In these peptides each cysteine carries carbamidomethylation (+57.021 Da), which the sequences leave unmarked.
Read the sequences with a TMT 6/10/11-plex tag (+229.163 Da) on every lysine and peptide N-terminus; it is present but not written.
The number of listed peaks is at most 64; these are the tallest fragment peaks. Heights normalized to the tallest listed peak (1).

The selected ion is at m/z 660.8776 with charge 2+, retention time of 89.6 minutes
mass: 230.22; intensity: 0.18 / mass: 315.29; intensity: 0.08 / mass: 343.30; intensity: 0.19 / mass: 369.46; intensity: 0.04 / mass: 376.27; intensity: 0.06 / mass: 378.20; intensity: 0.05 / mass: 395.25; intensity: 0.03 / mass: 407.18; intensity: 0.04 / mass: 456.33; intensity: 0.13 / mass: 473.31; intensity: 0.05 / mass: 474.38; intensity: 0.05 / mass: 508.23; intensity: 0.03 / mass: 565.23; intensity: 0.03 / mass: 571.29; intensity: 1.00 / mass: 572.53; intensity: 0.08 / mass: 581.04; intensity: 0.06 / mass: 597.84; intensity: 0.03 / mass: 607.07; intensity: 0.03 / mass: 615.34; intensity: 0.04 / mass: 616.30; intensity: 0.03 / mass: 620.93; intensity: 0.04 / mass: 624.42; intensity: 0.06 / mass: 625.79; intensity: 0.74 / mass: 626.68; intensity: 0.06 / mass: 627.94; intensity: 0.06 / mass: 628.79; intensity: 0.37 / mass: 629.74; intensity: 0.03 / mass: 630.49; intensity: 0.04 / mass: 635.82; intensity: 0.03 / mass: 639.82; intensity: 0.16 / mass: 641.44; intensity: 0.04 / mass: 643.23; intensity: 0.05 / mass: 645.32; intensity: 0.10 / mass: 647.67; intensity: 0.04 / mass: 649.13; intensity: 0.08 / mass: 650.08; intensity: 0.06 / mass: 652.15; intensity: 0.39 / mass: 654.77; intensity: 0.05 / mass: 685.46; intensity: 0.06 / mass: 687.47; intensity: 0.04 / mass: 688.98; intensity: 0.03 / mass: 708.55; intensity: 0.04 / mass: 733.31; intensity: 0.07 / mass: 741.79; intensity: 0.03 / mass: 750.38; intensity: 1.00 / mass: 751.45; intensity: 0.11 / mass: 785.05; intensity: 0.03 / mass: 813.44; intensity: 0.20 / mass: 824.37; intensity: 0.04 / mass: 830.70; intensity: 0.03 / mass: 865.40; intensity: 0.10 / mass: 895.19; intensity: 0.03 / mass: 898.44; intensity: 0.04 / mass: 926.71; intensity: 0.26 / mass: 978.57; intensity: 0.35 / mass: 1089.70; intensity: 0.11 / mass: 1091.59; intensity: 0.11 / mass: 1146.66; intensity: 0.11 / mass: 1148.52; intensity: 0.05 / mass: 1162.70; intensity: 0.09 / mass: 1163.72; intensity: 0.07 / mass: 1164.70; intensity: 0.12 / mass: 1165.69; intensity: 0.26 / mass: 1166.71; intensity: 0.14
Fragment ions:
| m/z | ion |
|---|---|
| 395.25 | y3 |
| 508.23 | y4 |
| 750.38 | y6 |
| 865.40 | y7 |
| 978.57 | y8 |
| 343.30 | b1 |
| 456.33 | b2 |
| 571.29 | b3 |
| 685.46 | b4 |
| 813.44 | b5 |
| 926.71 | b6 |
| 1089.70 | b7 |
| 1146.66 | b8 |
| 378.20 | y3-NH3 |
| 733.31 | y6-NH3 |
| 315.29 | a1 |
| 652.15 | p-H2O 2+ |
| 751.45 | y6 isotope |
Candidate: ILDNQIYGR
Certainty: very strong
Mods: only the fixed ones
Formula: C56[13C]4H98N15[15N]O17
Cleavages seen: 8 of 8
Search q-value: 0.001
Precursor neutral mass: 1319.741 Da
Specificity: one end was not made by the enzyme

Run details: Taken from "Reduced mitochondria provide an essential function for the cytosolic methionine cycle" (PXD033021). Biological source: Paratrimastix pyriformis. Experimental condition: material: cells; tmt channels: differential centrifugation subcellular fractions (LOPIT). enzyme=trypsin. Fragmentation: CID; instrument: Orbitrap Fusion. MS2 resolution: low (0.5 m/z tolerance).